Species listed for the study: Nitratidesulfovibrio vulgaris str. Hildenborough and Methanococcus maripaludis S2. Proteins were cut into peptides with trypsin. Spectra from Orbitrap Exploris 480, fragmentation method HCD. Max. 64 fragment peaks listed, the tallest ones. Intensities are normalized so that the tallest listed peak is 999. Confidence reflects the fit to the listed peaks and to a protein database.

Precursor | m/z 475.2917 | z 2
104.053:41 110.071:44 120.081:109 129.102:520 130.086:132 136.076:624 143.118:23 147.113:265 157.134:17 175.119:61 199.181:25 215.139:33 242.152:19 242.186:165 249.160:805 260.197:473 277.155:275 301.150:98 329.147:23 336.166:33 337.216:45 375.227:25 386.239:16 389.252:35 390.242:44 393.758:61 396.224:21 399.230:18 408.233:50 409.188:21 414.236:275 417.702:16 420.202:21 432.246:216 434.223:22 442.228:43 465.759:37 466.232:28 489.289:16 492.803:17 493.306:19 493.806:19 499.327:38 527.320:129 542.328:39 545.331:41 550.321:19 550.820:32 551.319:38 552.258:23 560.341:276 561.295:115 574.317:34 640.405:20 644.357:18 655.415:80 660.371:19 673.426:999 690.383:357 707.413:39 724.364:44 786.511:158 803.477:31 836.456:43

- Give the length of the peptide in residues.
  Residues: 8.

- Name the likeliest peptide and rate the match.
  YILKGDLK
Match confidence: 99%
Other possibilities: none close

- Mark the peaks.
  673.426 = y6; 249.160 = a2; 136.076 = immonium Y; 129.102 = y1-H2O; 260.197 = y2; 690.383 = b6; 560.341 = y5; 277.155 = b2; 414.236 = y4-H2O; 147.113 = y1; 432.246 = y4; 242.186 = y2-H2O; 786.511 = y7; 130.086 = y1-NH3; 301.150 = int KGD; 655.415 = y6-H2O; 393.758 = y7(2+); 337.216 = y6(2+); 390.242 = b3; 542.328 = y5-H2O; 375.227 = y3

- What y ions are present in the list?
  y1, y2, y3, y4, y5, y6 and y7.

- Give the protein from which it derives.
  Isopentenyl-diphosphate delta-isomerase (fni, Q6M174, Methanococcus maripaludis), residues 342 to 349.

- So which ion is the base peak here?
  Assignment for m/z 673.426: y6, i.e. the last 6 residues (LKGDLK), charge 1+.